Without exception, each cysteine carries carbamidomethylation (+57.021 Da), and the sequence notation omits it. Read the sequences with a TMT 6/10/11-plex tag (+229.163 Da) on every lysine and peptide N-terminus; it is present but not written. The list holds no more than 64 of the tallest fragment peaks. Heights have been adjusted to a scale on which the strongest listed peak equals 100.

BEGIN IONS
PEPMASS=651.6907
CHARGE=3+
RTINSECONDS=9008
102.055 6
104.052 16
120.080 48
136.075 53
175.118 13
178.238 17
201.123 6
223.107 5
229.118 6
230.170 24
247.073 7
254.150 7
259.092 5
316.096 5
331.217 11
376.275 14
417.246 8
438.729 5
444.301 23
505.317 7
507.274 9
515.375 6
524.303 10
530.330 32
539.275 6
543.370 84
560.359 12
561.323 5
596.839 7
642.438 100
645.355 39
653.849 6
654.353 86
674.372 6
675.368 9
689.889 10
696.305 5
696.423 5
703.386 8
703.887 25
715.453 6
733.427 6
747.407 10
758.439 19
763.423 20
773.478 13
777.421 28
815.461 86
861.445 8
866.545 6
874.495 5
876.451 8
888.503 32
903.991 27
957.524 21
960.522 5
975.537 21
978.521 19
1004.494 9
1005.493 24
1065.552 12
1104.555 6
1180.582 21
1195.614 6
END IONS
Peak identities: {"175.12": "y(1)", "417.25": "y(3)", "530.33": "y(4)", "645.36": "y(5)", "758.44": "y(6)", "815.46": "y(7)", "978.52": "y(8)", "1065.55": "y(9)", "1180.58": "y(10)", "331.22": "b(1)", "444.30": "b(2)", "543.37": "b(3)", "642.44": "b(4)", "773.48": "b(5)", "888.50": "b(6)", "975.54": "b(7)", "1195.61": "b(9)", "960.52": "y(8)-H2O", "957.52": "b(7)-H2O", "515.38": "a(3)", "201.12": "int(ID-CO)", "229.12": "int(ID)", "247.07": "int(MD)", "102.06": "imm E", "104.05": "imm M", "136.08": "imm Y", "230.17": "whole tag"}
Candidates, best first: {"TIVVMDSYGIDLLER": "99%"}
Modified residues: only the fixed ones | Molecular formula: C84[13C]4H146N19[15N]O27S | Precursor mass error: +0.6 ppm | Species: Felis catus | Observed mass: 1952.050 Da | Residues the ladder does not order: L13-E14

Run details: The sample originates from Felis catus. Experimental condition: material: kidney medulla. Protein cleavage by trypsin. Tandem mass spectra were obtained on Orbitrap Fusion Lumos.